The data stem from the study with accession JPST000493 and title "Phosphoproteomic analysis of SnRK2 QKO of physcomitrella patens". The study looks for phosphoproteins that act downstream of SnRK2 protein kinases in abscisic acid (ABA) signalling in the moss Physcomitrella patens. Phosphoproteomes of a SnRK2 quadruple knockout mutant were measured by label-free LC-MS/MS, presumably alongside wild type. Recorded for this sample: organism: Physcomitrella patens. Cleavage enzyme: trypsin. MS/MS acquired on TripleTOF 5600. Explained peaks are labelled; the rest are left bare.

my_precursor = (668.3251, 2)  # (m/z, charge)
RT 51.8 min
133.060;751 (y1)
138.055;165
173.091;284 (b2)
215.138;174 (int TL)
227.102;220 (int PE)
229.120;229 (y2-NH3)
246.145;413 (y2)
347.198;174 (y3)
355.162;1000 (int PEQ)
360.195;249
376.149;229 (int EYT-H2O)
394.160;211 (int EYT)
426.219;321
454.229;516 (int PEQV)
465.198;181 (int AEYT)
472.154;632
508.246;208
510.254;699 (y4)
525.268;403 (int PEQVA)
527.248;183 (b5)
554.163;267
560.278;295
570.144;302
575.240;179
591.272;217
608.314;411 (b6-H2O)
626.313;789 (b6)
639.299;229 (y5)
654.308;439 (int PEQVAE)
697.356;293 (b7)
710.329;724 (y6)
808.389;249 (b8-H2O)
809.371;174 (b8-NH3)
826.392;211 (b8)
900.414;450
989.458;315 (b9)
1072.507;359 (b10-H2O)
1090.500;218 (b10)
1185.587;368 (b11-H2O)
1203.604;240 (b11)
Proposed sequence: ATPEQVAEYTLN - 0.99
Modified residues: none; Share of listed intensity explained: 76%; Neutral mass: 1334.636 Da